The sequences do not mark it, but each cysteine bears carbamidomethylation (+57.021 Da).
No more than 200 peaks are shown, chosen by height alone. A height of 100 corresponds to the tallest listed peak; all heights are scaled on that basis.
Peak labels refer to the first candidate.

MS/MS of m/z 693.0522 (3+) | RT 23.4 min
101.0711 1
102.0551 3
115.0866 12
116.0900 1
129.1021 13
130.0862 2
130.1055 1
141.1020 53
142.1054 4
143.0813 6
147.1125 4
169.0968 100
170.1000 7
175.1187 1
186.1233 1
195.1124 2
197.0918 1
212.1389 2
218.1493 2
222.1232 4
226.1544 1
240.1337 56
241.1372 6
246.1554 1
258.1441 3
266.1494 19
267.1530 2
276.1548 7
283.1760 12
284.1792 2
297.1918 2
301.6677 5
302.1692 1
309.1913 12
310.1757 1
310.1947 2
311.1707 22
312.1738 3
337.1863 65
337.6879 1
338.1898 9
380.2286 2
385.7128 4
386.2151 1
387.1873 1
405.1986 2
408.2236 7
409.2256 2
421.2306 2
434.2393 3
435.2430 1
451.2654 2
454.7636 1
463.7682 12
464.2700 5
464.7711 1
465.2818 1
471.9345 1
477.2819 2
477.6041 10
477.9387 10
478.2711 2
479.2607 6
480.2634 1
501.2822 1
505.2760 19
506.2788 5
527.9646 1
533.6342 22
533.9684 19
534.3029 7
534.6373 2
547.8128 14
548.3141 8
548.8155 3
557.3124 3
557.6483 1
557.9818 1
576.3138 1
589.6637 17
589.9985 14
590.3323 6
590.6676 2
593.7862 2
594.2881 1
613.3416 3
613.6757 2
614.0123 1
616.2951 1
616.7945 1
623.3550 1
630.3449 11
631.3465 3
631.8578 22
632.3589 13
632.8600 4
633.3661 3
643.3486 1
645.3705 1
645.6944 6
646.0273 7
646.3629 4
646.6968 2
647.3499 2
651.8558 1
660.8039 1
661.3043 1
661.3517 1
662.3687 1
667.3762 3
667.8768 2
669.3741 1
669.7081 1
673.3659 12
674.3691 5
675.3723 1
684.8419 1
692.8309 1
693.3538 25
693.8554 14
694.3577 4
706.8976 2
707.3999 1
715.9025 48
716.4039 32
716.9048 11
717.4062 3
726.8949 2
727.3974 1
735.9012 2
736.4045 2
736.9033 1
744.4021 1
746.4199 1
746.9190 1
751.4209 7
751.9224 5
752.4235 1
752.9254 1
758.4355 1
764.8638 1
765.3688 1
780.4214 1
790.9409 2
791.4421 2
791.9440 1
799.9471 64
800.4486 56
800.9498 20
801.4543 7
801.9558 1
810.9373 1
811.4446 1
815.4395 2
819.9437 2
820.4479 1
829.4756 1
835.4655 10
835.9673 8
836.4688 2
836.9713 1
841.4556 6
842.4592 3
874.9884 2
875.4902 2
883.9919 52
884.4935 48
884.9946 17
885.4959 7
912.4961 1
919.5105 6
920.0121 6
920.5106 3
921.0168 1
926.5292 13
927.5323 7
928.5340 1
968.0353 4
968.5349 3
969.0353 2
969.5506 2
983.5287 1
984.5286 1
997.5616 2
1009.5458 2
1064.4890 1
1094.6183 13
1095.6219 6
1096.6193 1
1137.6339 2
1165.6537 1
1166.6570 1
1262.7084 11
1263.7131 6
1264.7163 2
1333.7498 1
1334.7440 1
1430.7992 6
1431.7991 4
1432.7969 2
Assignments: 102.0551 immonium E, 115.0866 a2+, 116.0900 a2+ 13C, 129.1021 y1-H2O+, 130.0862 y1-NH3+, 130.1055 y1-H2O+ 13C, 141.1020 int(AP-CO), 142.1054 int(AP-CO) 13C, 143.0813 b2+, 147.1125 y1+, 169.0968 int(AP), 170.1000 int(AP) 13C, 212.1389 a3+, 222.1232 b3-H2O+, 226.1544 int(KP), 240.1337 b3+, 241.1372 b3+ 13C, 258.1441 y2-H2O+, 266.1494 int(PAP), 267.1530 int(PAP) 13C, 276.1548 y2+, 283.1760 a4+, 284.1792 a4+ 13C, 297.1918 int(PAK), 311.1707 b4+, 312.1738 b4+ 13C, 337.1863 int(APAP), 338.1898 int(APAP) 13C, 380.2286 a5+, 387.1873 y3-H2O+, 405.1986 y3+, 408.2236 b5+, 409.2256 b5+ 13C, 434.2393 int(PAPAP), 435.2430 int(PAPAP) 13C, 451.2654 a6+, 454.7636 y8-H2O++, 463.7682 y8++, 464.2700 y8++ 13C, 464.7711 y8++ 13C2, 465.2818 int(PAPAK), 479.2607 b6+, 480.2634 b6+ 13C, 505.2760 int(PAPAPA), 506.2788 int(PAPAPA) 13C, 547.8128 y10++, 548.3141 a7+, 576.3138 b7+, 613.3416 y19+++, 613.6757 y19+++ 13C, 614.0123 y19+++ 13C2, 630.3449 y5+, 631.3465 y5+ 13C, 631.8578 y12++, 632.3589 y12++ 13C, 632.8600 y12++ 13C2, 633.3661 y12++ 13C3, 645.6944 y20+++, 646.0273 y20+++ 13C, 646.3629 y20+++ 13C2, 646.6968 y20+++ 13C3, 647.3499 b8+, 667.3762 y13++, 667.8768 y13++ 13C, 669.3741 y21+++, 669.7081 y21+++ 13C, 706.8976 y14-H2O++, 707.3999 y14-H2O++ 13C, 715.9025 y14++, 716.4039 a9+, 717.4062 a9+ 13C, 744.4021 b9+, 751.4209 y15++, 751.9224 y15++ 13C, 752.4235 y15++ 13C2, 752.9254 y15++ 13C3, 758.4355 y6+, 790.9409 y16-H2O++, 791.4421 y16-H2O++ 13C, 791.9440 y16-H2O++ 13C2, 799.9471 y16++, 800.4486 y16++ 13C, 800.9498 y16++ 13C2, 801.4543 y16++ 13C3, 815.4395 b10+, 829.4756 y7+, 835.4655 y17++, 835.9673 y17++ 13C, 836.4688 y17++ 13C2, 836.9713 y17++ 13C3, 874.9884 y18-H2O++, 875.4902 y18-H2O++ 13C, 883.9919 y18++, 884.4935 a11+, 885.4959 a11+ 13C, 912.4961 b11+, 919.5105 y19++, 920.0121 y19++ 13C, 920.5106 y19++ 13C2, 921.0168 y19++ 13C3, 926.5292 y8+, 927.5323 y8+ 13C, 928.5340 y8+ 13C2, 968.0353 y20++, 968.5349 y20++ 13C, 969.0353 y20++ 13C2, 983.5287 b12+, 984.5286 b12+ 13C, 997.5616 y9+, 1094.6183 y10+, 1095.6219 y10+ 13C, 1096.6193 y10+ 13C2, 1165.6537 y11+, 1166.6570 y11+ 13C, 1262.7084 y12+, 1263.7131 y12+ 13C, 1264.7163 y12+ 13C2, 1333.7498 y13+, 1334.7440 y13+ 13C, 1430.7992 y14+, 1431.7991 y14+ 13C, 1432.7969 y14+ 13C2
Putative peptide: AAPAPAPAPAPAPAPAKPKEEK (firm)
Modifications: none | Formula: C95H153N25O27 | Theoretical neutral mass: 2076.1368 Da | Source protein: Myosin light chain 1/3, skeletal muscle isoform (MYL1, P05976) | Residues whose order the peaks leave open: P18-K19

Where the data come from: The sample was taken from Homo sapiens. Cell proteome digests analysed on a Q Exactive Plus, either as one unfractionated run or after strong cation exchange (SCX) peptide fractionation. The sample: method: strong cation exchange fractionation; extract: strong cation exchange peptide fraction; fraction: SCX fraction 4. Fragmentation mode: HCD.